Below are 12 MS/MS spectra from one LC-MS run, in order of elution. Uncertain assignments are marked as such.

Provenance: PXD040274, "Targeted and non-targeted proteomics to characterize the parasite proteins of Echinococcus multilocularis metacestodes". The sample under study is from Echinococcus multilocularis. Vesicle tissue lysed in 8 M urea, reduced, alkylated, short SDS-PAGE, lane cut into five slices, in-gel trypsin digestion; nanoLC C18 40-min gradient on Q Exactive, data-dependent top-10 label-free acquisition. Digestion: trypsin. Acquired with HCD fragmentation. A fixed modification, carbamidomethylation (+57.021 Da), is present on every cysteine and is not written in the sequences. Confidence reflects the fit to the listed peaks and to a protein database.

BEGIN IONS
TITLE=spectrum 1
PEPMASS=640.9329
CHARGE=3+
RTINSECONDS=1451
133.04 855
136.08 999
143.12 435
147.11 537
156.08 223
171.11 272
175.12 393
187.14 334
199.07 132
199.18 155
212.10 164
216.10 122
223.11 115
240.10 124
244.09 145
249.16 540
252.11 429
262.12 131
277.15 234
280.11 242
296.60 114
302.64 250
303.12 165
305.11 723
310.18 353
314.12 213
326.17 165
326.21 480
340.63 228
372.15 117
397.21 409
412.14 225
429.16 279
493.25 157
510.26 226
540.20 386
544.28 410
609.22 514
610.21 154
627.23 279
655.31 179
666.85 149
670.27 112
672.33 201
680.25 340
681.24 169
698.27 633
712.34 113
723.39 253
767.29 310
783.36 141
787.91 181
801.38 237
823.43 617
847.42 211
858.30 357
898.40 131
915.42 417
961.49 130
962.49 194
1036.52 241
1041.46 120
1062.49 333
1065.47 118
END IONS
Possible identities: {"HNCQSACFNEQFSYK selected as M+1": "near certain"}
PTMs: only the fixed ones
Calculated mass: 1918.7727 Da
Share of listed intensity explained: 56%
From protein: Synaptotagmin 2 (EmuJ_001009500, A0A068YJD2)
Species: Echinococcus multilocularis
Neutral mass: 1919.777 Da (M+1 peak)
Fragment annotation: immonium C(cam) at 133.04; immonium Y at 136.08; y1 at 147.11; QS internal at 216.10; NE internal at 244.09; b2 at 252.11; FN internal at 262.12; b5-H2O(2+) at 305.11; y2 at 310.18; b5(2+) at 314.12; b6-H2O(2+) at 340.63; NEQ internal at 372.15; y3 at 397.21; b3 at 412.14; b4 at 540.20; y4 at 544.28; b5-H2O at 609.22; b5-NH3 at 610.21; b5 at 627.23; y5-NH3 at 655.31; a6 at 670.27; y5 at 672.33; b6-H2O at 680.25; b6-NH3 at 681.24; b6 at 698.27; y6 at 801.38; b7 at 858.30; y7-NH3 at 898.40; y7 at 915.42; y8 at 1062.49

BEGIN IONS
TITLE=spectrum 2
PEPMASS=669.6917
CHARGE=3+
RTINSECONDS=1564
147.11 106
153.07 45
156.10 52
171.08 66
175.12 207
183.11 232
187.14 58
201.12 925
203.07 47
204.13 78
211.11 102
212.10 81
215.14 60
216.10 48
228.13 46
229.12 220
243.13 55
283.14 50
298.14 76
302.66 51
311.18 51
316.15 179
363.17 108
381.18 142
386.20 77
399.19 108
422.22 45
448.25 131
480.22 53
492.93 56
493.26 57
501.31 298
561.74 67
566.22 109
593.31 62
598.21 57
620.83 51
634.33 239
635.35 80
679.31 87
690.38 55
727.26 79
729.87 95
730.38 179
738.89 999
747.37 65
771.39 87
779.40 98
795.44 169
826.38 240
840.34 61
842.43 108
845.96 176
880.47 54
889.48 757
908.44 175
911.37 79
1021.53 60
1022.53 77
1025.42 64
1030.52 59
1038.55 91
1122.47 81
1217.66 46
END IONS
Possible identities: {"EVSTLPGRQPVAHWVSSR selected as M+1": "near certain"}
PTMs: none
Calculated mass: 2005.0494 Da
Share of listed intensity explained: 60%
From protein: Adducin related protein (EmuJ_000830600, A0A068YEQ8)
Species: Echinococcus multilocularis
Neutral mass: 2006.053 Da (M+1 peak)
Fragment annotation: y1 at 175.12; TL-CO internal at 187.14; a2 at 201.12; b2-H2O at 211.11; TL internal at 215.14; b2 at 229.12; b3-H2O at 298.14; PGR internal at 311.18; b3 at 316.15; y6(2+) at 386.20; b4-H2O at 399.19; y4 at 448.25; y5 at 634.33; PVAHWV internal at 690.38; y13-NH3(2+) at 730.38; y13(2+) at 738.89; y6 at 771.39; y14(2+) at 795.44; y7 at 842.43; y15(2+) at 845.96; y16-H2O(2+) at 880.47; y16(2+) at 889.48; y9 at 1038.55; b12-H2O at 1217.66

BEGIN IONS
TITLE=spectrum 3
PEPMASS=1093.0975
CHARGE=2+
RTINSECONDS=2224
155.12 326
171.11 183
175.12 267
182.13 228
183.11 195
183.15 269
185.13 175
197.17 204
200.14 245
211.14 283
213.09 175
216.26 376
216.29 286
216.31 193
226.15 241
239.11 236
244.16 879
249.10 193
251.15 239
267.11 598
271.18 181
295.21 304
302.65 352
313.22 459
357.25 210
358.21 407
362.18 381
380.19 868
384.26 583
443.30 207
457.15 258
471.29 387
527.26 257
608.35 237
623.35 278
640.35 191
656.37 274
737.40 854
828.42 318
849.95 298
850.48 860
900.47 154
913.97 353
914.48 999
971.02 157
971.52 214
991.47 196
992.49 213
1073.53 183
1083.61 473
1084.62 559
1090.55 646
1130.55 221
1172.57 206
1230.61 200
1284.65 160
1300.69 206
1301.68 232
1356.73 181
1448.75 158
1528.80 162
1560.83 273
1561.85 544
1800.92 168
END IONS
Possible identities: {"KAIASGQGDYVPIFLHEIPK selected as M+2": "near certain"}
PTMs: none
Calculated mass: 2182.1786 Da
Share of listed intensity explained: 53%
From protein: Acetyl coenzyme A hydrolase transferase (EmuJ_001087900, A0A068YM40)
Species: Echinococcus multilocularis
Neutral mass: 2184.180 Da (M+2 peak)
Fragment annotation: b2-H2O at 182.13; b2-NH3 at 183.11; b2 at 200.14; y2-H2O at 226.15; y2 at 244.16; b3-H2O at 295.21; b3 at 313.22; y3 at 357.25; PIF internal at 358.21; LHE-H2O internal at 362.18; LHE internal at 380.19; b4 at 384.26; a5 at 443.30; b5 at 471.29; FLHE internal at 527.26; PIFLH internal at 608.35; y5 at 623.35; b7 at 656.37; PIFLHE internal at 737.40; b9 at 828.42; y16(2+) at 900.47; b17(2+) at 913.97; b17(2+) 13C at 914.48; b10 at 991.47; b11-NH3 at 1073.53; b11 at 1090.55; b13 at 1300.69; b13 13C at 1301.68; b15 at 1560.83

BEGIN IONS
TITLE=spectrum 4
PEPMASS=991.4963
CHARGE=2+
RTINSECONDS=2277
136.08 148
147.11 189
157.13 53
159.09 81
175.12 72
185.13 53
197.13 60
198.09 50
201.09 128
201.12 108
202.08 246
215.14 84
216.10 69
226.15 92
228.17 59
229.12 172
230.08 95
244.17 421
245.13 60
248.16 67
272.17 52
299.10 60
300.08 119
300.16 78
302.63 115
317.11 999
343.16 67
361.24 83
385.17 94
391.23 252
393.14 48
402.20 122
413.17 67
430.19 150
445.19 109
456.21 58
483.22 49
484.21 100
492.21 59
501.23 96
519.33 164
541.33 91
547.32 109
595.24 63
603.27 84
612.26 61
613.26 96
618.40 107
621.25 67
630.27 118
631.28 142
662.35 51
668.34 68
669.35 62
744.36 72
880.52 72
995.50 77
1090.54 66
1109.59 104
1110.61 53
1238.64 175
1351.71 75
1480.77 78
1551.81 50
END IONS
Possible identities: {"SNDLAEIENDYVVKFPK selected as M+1": "near certain"}
PTMs: none
Calculated mass: 1979.9840 Da
Share of listed intensity explained: 74%
From protein: Eukaryotic translation initiation factor 3 subunit L (EmuJ_001123900, A0A068YJM6)
Species: Echinococcus multilocularis
Neutral mass: 1980.978 Da (M+1 peak)
Fragment annotation: immonium Y at 136.08; y1 at 147.11; LA-CO internal at 157.13; LA internal at 185.13; AE internal at 201.09; DL-CO internal at 201.12; b2 at 202.08; y2-H2O at 226.15; VK internal at 228.17; DL internal at 229.12; ND internal at 230.08; y2 at 244.17; FP internal at 245.13; b3-H2O at 299.10; b3-NH3 at 300.08; DLA internal at 300.16; b3 at 317.11; NDL internal at 343.16; y3 at 391.23; NDY internal at 393.14; a4 at 402.20; b4-NH3 at 413.17; b4 at 430.19; b5-H2O at 483.22; b5-NH3 at 484.21; NDYV internal at 492.21; b5 at 501.23; y4 at 519.33; b6-H2O at 612.26; b6-NH3 at 613.26; y5 at 618.40; b6 at 630.27; b6 13C at 631.28; y7 at 880.52; y9 at 1109.59; y10 at 1238.64; y11 at 1351.71; y12 at 1480.77; y13 at 1551.81

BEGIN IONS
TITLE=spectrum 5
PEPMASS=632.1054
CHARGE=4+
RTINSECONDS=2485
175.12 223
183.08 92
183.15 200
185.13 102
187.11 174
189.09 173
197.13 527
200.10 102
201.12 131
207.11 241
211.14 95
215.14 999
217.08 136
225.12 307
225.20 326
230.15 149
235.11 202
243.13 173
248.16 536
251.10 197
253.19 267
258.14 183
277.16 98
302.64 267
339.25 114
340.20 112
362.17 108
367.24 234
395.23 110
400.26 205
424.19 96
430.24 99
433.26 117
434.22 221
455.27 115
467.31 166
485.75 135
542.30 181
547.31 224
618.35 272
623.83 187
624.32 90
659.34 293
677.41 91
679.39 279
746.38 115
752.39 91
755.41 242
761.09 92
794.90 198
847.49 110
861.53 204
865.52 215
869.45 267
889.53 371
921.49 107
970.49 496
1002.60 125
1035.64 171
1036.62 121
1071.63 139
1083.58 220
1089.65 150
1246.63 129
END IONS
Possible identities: {"ELGLQRPILSVAYLTNHALGETK selected as M+2": "near certain"}
PTMs: none
Calculated mass: 2522.3857 Da
Share of listed intensity explained: 62%
From protein: Exocyst complex component Sec8 (EmuJ_000773600, A0A068YD72)
Species: Echinococcus multilocularis
Neutral mass: 2524.392 Da (M+2 peak)
Fragment annotation: PI-CO internal at 183.15; AL internal at 185.13; SV internal at 187.11; LS internal at 201.12; AY-CO internal at 207.11; PI internal at 211.14; a2 at 215.14; b2-H2O at 225.12; y2-H2O at 230.15; AY internal at 235.11; b2 at 243.13; y2 at 248.16; SVA internal at 258.14; YL internal at 277.16; b6-H2O(2+) at 340.20; b4-H2O at 395.23; TNHA internal at 424.19; y4 at 434.22; GLQR internal at 455.27; y9(2+) at 485.75; y10(2+) at 542.30; y5 at 547.31; y6 at 618.35; y11(2+) at 623.83; y12(2+) at 659.34; b6-H2O at 679.39; y14(2+) at 752.39; y7 at 755.41; y21(3+) at 761.09; y8 at 869.45; b8-H2O at 889.53; y9 at 970.49; b9-H2O at 1002.60; y10 at 1083.58; b10-H2O at 1089.65; y11 at 1246.63

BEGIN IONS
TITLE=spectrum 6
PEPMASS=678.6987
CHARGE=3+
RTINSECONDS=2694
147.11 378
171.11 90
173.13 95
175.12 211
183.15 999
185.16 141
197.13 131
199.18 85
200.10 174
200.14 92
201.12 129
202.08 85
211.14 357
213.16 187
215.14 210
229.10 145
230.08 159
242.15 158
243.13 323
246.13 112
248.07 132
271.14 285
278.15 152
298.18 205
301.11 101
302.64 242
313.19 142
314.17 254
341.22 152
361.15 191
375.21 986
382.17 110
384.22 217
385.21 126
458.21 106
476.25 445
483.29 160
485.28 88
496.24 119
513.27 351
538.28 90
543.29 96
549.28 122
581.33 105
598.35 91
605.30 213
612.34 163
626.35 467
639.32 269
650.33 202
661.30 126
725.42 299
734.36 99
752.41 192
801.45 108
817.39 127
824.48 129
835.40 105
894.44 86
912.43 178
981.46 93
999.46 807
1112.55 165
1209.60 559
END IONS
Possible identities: {"LEAAQLVVPISCLYTPMK selected as M+1": "near certain"}
PTMs: only the fixed ones
Calculated mass: 2032.0737 Da
Share of listed intensity explained: 78%
From protein: Protein transport protein SEC23 (EmuJ_000529300, A0A068Y4C2)
Species: Echinococcus multilocularis
Neutral mass: 2033.074 Da (M+1 peak)
Fragment annotation: y1 at 147.11; IS-CO internal at 173.13; PI-CO internal at 183.15; LV-CO internal at 185.16; VP internal at 197.13; AQ internal at 200.10; IS internal at 201.12; PI internal at 211.14; LV internal at 213.16; a2 at 215.14; QL internal at 242.15; b2 at 243.13; SC internal at 248.07; AAQ internal at 271.14; y2 at 278.15; PIS internal at 298.18; AQL internal at 313.19; b3 at 314.17; QLV internal at 341.22; ISC internal at 361.15; y3 at 375.21; AAQL internal at 384.22; b4 at 385.21; PISC internal at 458.21; y4 at 476.25; b5-NH3 at 496.24; b5 at 513.27; a6 at 598.35; y10(2+) at 605.30; b6 at 626.35; y5 at 639.32; b7 at 725.42; PISCLY internal at 734.36; y6 at 752.41; b8 at 824.48; y7 at 912.43; y8-H2O at 981.46; y8 at 999.46; y9 at 1112.55; y10 at 1209.60

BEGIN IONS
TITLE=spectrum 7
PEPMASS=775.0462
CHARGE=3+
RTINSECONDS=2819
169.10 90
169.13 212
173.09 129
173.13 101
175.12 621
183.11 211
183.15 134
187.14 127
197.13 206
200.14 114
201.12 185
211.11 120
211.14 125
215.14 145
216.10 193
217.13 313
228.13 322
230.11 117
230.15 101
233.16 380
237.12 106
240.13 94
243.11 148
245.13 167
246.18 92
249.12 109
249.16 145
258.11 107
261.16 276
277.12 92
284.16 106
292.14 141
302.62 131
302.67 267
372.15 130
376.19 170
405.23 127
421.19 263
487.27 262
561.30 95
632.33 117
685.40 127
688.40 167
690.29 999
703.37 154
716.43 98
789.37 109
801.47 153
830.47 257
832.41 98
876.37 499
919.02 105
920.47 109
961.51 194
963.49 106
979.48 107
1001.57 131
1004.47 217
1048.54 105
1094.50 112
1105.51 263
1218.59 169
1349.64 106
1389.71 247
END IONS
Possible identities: {"INQEFLDLMLTKWPGDMDR selected as M+1": "near certain"}
PTMs: none
Calculated mass: 2321.1184 Da
Share of listed intensity explained: 35%
From protein: Alpha-1,4 glucan phosphorylase (EmuJ_000501500, A0A068XZS0)
Species: Echinococcus multilocularis
Neutral mass: 2322.117 Da (M+1 peak)
Fragment annotation: y1 at 175.12; a2 at 200.14; b2-NH3 at 211.11; b2 at 228.13; NQE internal at 372.15; FLD internal at 376.19; y3 at 421.19; y6 at 690.29; y13(2+) at 789.37; y7 at 876.37; y8 at 1004.47; y9 at 1105.51; y10 at 1218.59; y11 at 1349.64

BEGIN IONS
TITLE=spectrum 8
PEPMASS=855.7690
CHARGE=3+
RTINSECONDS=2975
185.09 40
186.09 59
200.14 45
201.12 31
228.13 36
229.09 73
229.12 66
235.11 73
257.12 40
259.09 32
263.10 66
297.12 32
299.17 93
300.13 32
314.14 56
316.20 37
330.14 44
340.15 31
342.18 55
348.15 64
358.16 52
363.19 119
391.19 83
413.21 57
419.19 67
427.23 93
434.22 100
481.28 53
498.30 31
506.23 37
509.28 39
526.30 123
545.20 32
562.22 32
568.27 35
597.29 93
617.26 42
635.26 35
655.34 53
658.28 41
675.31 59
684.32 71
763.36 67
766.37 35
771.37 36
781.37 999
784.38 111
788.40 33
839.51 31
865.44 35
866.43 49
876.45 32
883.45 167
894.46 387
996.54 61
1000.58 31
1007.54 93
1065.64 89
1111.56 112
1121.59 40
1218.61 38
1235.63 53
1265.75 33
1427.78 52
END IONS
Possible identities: {"LGQQVEEVIDFANNLLPSYASEK selected as M+1": "near certain"}
PTMs: none
Calculated mass: 2563.2806 Da
Share of listed intensity explained: 86%
From protein: Spectrin beta chain (EmuJ_000849000, A0A068YF82)
Species: Echinococcus multilocularis
Neutral mass: 2564.285 Da (M+1 peak)
Fragment annotation: PS internal at 185.09; GQ internal at 186.09; QV-CO internal at 200.14; VE-CO internal at 201.12; QV internal at 228.13; NN internal at 229.09; VE internal at 229.12; YA internal at 235.11; QQ internal at 257.12; EE internal at 259.09; DF internal at 263.10; b3 at 299.17; ANN internal at 300.13; GQQ internal at 314.14; PSY-H2O internal at 330.14; VEE-H2O internal at 340.15; NNL internal at 342.18; PSY internal at 348.15; VEE internal at 358.16; y3 at 363.19; y7(2+) at 391.19; GQQV internal at 413.21; PSYA internal at 419.19; b4 at 427.23; y4 at 434.22; a5 at 498.30; PSYAS internal at 506.23; b5 at 526.30; y5 at 597.29; PSYASE internal at 635.26; b6 at 655.34; y6 at 684.32; y7-H2O at 763.36; b7-H2O at 766.37; y7 at 781.37; b7 at 784.38; b8-H2O at 865.44; b8-NH3 at 866.43; y8-H2O at 876.45; b8 at 883.45; y8 at 894.46; b9 at 996.54; y9 at 1007.54; b10 at 1111.56; y10 at 1121.59; y11-NH3 at 1218.61; y11 at 1235.63

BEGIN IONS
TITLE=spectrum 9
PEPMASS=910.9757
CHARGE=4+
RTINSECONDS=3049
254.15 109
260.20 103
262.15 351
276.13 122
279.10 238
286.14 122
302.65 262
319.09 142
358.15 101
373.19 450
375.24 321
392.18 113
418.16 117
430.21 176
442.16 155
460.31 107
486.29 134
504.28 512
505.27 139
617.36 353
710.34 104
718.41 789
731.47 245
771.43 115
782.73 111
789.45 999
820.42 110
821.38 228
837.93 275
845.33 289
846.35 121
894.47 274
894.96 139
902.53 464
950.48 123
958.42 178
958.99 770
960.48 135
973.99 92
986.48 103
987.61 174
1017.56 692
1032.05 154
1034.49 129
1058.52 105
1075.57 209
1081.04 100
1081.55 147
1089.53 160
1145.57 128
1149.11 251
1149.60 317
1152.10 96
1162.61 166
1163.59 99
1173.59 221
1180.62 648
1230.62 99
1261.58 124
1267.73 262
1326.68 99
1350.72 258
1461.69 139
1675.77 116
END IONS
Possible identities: {"LKDVSLGDNRIDSFNLEPFQGLYDLATLELSR selected as M+2": "very likely"}
PTMs: none
Calculated mass: 3637.8628 Da
Share of listed intensity explained: 63%
From protein: Leucine rich repeat containing protein 40 (EmuJ_001137800, A0A068YFQ0)
Species: Echinococcus multilocularis
Neutral mass: 3639.874 Da (M+2 peak)
Fragment annotation: y2 at 262.15; FQ internal at 276.13; YD internal at 279.10; LGD internal at 286.14; PFQ internal at 373.19; y3 at 375.24; LYD internal at 392.18; PFQG internal at 430.21; y4 at 504.28; y5 at 617.36; y6 at 718.41; y7-H2O at 771.43; b21(3+) at 782.73; y7 at 789.45; b22(3+) at 820.42; b15(2+) at 837.93; b16(2+) at 894.47; y8 at 902.53; b17-NH3(2+) at 950.48; b17(2+) at 958.99; y9 at 1017.56; b19(2+) at 1081.04; b19(2+) 13C at 1081.55; y10-H2O at 1162.61; y10-NH3 at 1163.59; b21(2+) at 1173.59; y10 at 1180.62; b12 at 1326.68; y12 at 1350.72

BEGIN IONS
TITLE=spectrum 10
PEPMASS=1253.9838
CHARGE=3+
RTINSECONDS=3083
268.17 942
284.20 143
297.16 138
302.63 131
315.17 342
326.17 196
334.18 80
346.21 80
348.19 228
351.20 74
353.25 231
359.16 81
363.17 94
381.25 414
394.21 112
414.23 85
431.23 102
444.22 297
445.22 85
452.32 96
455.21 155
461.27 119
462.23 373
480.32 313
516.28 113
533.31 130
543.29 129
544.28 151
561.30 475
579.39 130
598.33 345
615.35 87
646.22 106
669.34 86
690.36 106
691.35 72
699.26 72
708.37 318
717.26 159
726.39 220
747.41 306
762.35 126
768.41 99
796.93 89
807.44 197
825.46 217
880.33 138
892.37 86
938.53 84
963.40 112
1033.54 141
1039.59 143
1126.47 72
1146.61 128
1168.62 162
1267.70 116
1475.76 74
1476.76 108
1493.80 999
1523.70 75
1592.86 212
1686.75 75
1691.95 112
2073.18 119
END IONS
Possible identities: {"FVSQVFVDGDTEQAYPVAIVVPEVETLVQHINSK selected as M+2": "near certain"}
PTMs: none
Calculated mass: 3756.9251 Da
Share of listed intensity explained: 78%
From protein: long-chain-fatty-acid--CoA ligase (EmuJ_000078800, A0A087VXW2)
Species: Echinococcus multilocularis
Neutral mass: 3758.930 Da (M+2 peak)
Fragment annotation: PVA internal at 268.17; VAI internal at 284.20; VSQ-H2O internal at 297.16; VSQ internal at 315.17; VPE internal at 326.17; b3 at 334.18; VFV internal at 346.21; y3 at 348.19; TEQ internal at 359.16; QAY internal at 363.17; PVAI internal at 381.25; VSQV internal at 414.23; b4-H2O at 444.22; PEVE internal at 455.21; y4 at 461.27; b4 at 462.23; PVAIV internal at 480.32; a5 at 533.31; b5-H2O at 543.29; b5-NH3 at 544.28; b5 at 561.30; y5 at 598.33; PEVETL internal at 669.34; b6-H2O at 690.36; b6-NH3 at 691.35; b6 at 708.37; y6 at 726.39; y13(2+) at 747.41; y14(2+) at 796.93; b7 at 807.44; y7 at 825.46; y8 at 938.53; y9 at 1039.59; y10 at 1168.62; y11 at 1267.70; y13-H2O at 1475.76; y13-NH3 at 1476.76; y13 at 1493.80; b14 at 1523.70; y14 at 1592.86; b15 at 1686.75; y15 at 1691.95

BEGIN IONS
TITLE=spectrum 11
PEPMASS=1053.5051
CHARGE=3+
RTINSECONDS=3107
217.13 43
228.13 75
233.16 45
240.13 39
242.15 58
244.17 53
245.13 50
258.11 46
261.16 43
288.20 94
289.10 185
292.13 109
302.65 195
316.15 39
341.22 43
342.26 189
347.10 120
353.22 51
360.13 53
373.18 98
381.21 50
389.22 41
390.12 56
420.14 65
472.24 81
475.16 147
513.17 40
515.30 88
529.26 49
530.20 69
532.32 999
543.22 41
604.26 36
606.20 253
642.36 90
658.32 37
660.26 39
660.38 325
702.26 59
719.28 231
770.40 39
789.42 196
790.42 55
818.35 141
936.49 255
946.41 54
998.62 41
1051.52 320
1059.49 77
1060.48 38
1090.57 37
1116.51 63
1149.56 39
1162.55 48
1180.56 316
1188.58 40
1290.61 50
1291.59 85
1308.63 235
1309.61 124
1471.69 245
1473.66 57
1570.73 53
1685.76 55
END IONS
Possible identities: {"DACQMLVQLGVGSLDVYQEDFEQPFLR selected as M+1": "near certain"}
PTMs: only the fixed ones
Calculated mass: 3156.4896 Da
Share of listed intensity explained: 75%
From protein: Cullin 3 (A0A068Y1K5)
Species: Echinococcus multilocularis
Neutral mass: 3157.493 Da (M+1 peak)
Fragment annotation: VQ internal at 228.13; FL-CO internal at 233.16; QL internal at 242.15; ML internal at 245.13; QE internal at 258.11; FL internal at 261.16; y2 at 288.20; CQ internal at 289.10; YQ internal at 292.13; SLD internal at 316.15; LVQ internal at 341.22; b3 at 347.10; ACQ internal at 360.13; CQM internal at 420.14; b4 at 475.16; y4-NH3 at 515.30; y4 at 532.32; b5 at 606.20; y5 at 660.38; b6-NH3 at 702.26; b6 at 719.28; y6 at 789.42; b7 at 818.35; y7 at 936.49; b8 at 946.41; y8 at 1051.52; b9 at 1059.49; b10 at 1116.51; y9-H2O at 1162.55; y9 at 1180.56; y10-H2O at 1290.61; y10-NH3 at 1291.59; y10 at 1308.63; y11 at 1471.69; y12 at 1570.73; y13 at 1685.76

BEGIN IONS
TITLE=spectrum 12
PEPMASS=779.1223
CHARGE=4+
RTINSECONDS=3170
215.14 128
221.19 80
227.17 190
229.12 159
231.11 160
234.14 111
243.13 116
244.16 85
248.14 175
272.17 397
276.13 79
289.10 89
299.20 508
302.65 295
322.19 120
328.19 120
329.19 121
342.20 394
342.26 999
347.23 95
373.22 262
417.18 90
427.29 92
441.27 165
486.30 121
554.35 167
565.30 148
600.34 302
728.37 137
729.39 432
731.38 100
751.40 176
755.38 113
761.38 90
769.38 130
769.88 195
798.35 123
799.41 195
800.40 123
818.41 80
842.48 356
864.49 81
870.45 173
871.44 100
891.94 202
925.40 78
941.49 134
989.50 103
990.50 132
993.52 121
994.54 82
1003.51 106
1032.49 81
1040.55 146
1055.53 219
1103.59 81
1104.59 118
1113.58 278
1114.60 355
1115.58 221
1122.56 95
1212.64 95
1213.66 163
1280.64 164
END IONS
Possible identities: unidentified
Neutral mass: 3112.460 Da